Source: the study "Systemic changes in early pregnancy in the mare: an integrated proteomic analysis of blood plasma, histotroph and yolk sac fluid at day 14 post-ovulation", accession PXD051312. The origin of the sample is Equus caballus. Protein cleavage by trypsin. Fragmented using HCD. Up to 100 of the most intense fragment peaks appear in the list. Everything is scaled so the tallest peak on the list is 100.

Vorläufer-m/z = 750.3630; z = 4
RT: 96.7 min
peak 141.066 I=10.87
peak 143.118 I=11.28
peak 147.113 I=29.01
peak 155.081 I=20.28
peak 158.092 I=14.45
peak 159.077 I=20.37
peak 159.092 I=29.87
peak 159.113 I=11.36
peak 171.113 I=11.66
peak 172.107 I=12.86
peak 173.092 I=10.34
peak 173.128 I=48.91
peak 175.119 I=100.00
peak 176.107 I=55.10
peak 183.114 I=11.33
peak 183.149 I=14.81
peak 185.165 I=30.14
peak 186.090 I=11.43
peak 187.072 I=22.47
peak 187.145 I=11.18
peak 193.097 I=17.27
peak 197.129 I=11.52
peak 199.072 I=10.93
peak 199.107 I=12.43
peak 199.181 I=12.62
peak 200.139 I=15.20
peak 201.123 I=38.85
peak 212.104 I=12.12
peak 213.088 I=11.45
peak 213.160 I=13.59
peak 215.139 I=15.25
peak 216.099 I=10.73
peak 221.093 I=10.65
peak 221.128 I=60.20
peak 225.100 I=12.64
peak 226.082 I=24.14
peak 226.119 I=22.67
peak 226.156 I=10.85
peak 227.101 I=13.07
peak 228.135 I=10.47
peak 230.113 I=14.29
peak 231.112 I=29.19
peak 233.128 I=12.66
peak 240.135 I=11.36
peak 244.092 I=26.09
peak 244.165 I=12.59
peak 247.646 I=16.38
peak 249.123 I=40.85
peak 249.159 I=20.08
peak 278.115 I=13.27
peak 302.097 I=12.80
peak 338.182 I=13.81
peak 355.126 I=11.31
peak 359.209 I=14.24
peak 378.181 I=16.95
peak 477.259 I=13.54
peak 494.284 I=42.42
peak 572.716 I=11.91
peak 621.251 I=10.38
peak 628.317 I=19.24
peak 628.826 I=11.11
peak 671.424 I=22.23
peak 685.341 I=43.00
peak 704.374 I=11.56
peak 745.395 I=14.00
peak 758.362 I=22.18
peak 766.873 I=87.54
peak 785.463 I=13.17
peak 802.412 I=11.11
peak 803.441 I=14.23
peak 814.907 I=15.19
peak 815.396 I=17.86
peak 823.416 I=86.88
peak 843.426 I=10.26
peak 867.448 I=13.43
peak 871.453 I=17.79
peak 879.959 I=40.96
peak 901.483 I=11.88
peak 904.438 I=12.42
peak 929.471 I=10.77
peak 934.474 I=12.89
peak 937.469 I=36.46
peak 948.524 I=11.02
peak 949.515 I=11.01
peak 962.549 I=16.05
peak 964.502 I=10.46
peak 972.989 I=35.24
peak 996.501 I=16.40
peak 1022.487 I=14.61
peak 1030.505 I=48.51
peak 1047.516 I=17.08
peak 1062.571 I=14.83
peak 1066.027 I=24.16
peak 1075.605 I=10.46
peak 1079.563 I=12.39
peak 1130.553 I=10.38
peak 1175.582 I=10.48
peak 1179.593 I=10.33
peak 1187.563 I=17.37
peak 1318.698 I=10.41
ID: FTFTQNEADADILYNFSHFKDYRR - 90%
Molecular formula: C137H192N36O41; Monoisotopic mass: 2997.4046 Da; Precursor error: +6.1 ppm; From protein: Tubulin tyrosine ligase like 12 (TTLL12, F6WRP1); Protein positions: 337-360; Order taken from the database: F1-T2, F3-Q5, F16-D21, Y22-R23
Fragment matches: 175.119 (y1) | 494.284 (y3) | 247.646 (y3²⁺) | 628.317 (y9²⁺) | 685.341 (y10²⁺) | 766.873 (y11²⁺) | 823.416 (y12²⁺) | 879.959 (y13²⁺) | 937.469 (y14²⁺) | 972.989 (y15²⁺) | 1030.505 (y16²⁺) | 1066.027 (y17²⁺) | 1130.553 (y18²⁺) | 1187.563 (y19²⁺) | 249.123 (b2) | 158.092 (y1-NH3) | 477.259 (y3-NH3) | 867.448 (y6-NH3) | 758.362 (y11-NH3²⁺) | 814.907 (y12-NH3²⁺) | 231.112 (b2-H2O) | 378.181 (b3-H2O) | 221.128 (a2) | 159.077 (int. AD-CO) | 187.072 (int. AD) | 212.104 (int. TQ-H2O) | 216.099 (int. NE-CO) | 225.100 (int. SH) | 226.082 (int. NE-H2O) | 230.113 (int. TQ) | 244.092 (int. NE) | 278.115 (int. YN) | 302.097 (int. DAD)